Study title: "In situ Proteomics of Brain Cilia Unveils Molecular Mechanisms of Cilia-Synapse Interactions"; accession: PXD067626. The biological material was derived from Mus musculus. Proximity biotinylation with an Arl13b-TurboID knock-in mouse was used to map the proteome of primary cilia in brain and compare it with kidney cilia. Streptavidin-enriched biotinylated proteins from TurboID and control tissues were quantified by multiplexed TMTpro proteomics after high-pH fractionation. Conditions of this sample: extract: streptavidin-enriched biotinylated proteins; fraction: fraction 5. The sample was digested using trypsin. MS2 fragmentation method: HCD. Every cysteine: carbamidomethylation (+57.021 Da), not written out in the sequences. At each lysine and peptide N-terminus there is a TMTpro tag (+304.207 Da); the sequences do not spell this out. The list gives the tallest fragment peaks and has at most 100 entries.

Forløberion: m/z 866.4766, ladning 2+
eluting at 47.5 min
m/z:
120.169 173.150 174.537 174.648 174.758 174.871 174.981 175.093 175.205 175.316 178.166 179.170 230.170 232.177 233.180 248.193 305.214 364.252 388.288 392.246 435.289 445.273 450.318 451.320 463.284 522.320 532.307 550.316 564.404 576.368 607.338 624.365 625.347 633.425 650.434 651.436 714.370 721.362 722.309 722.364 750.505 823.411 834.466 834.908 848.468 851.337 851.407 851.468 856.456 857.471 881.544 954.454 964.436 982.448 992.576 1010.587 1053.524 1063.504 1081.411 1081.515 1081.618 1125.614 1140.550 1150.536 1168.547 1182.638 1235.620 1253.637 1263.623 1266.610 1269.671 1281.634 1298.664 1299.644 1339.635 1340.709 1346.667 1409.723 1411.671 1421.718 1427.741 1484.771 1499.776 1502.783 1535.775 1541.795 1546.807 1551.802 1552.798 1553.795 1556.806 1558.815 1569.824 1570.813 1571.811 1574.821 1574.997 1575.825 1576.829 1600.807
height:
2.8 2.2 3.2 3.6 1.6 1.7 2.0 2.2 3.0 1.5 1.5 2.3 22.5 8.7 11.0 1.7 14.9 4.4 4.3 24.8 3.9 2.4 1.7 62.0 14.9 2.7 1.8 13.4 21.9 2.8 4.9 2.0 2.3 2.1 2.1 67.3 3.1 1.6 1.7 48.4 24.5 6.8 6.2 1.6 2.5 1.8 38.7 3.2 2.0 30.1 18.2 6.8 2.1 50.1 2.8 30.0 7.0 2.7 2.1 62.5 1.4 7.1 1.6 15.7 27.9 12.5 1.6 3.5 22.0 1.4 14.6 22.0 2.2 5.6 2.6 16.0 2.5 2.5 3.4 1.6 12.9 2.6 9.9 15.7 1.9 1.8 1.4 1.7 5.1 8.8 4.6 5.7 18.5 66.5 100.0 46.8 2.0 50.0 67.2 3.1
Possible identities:
1) SASGDEMVSLK | very strong, 99%
Modifications: only the fixed ones | Molecular formula: C61[13C]14H128N14[15N]4O25S | Theoretical neutral mass: 1730.9370 Da | Error: +1.0 ppm | Protein match: Heat shock protein HSP 90-alpha (Hsp90aa1, P07901) | Location: 469-479 | Species: Mus musculus | Termini: one end was not made by the enzyme | Order not shown by the fragments: none
Explained peaks: 305.214: cleaved tag, 364.252: a1, 392.246: b1, 435.289: a2, 445.273: b2-18, 451.320: y1, 463.284: b2, 522.320: a3, 532.307: b3-18, 550.316: b3, 564.404: y2, 607.338: b4, 633.425: y3-18, 651.436: y3, 722.364: b5, 750.505: y4, 823.411: a6, 851.407: b6, 857.471: precursor-18^2, 881.544: y5, 954.454: a7, 964.436: b7-18, 982.448: b7, 992.576: y6-18, 1010.587: y6, 1053.524: a8, 1063.504: b8-18, 1081.515: b8, 1125.614: y7, 1140.550: a9, 1150.536: b9-18, 1168.547: b9, 1182.638: y8, 1253.637: a10, 1263.623: b10-18, 1269.671: y9, 1281.634: b10, 1340.709: y10